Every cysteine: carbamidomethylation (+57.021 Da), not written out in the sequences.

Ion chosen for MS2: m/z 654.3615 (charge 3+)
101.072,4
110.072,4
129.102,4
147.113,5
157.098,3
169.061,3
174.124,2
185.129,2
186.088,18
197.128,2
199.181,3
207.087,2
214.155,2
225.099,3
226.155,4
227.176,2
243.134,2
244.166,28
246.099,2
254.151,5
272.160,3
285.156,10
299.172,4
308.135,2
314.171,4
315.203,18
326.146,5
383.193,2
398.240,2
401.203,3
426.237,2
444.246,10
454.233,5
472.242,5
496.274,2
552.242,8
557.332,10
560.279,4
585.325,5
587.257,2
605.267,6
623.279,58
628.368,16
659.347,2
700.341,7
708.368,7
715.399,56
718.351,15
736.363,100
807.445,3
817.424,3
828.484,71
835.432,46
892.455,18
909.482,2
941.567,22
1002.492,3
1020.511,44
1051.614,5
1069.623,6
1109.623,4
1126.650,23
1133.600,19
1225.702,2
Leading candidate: HSTPEALVGQILSALEAPK
Confidence: firm
Modified residues: none
Mass error: -0.1 ppm
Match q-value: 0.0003
Organism: Trypanosoma brucei
Measured neutral mass: 1960.063 Da
Order taken from the database: H1-S2, P4-E5
Identified fragments:
- immonium Q, 101.072
- immonium H, 110.072
- y1-18, 129.102
- y1, 147.113
- VG internal, 157.098
- AL internal, 185.129
- GQ internal, 186.088
- IL-28 internal, 199.181
- b2-18, 207.087
- b2, 225.099
- y2-18, 226.155
- IL internal, 227.176
- LE internal, 243.134
- y2, 244.166
- LSA-18 internal, 254.151
- LSA internal, 272.160
- VGQ internal, 285.156
- GQI internal, 299.172
- b3-18, 308.135
- EAL internal, 314.171
- y3, 315.203
- b3, 326.146
- LVGQ internal, 398.240
- SALE internal, 401.203
- y4-18, 426.237
- y4, 444.246
- b5, 552.242
- y5, 557.332
- b6-18, 605.267
- b6, 623.279
- y6, 628.368
- a7, 708.368
- y7, 715.399
- b7-18, 718.351
- b7, 736.363
- b8-18, 817.424
- y8, 828.484
- b8, 835.432
- b9, 892.455
- y9, 941.567
- b10-18, 1002.492
- b10, 1020.511
- y10-18, 1051.614
- y10, 1069.623
- y11-17, 1109.623
- y11, 1126.650
- b11, 1133.600

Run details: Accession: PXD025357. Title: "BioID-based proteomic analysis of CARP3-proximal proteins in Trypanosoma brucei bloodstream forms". Source species: Trypanosoma brucei. Sample conditions: material: cells; time: bloodstream form. The peptides come from proteins digested with trypsin. Data acquired on Q Exactive. The software merged each recognised isotope cluster into one peak at charge 1.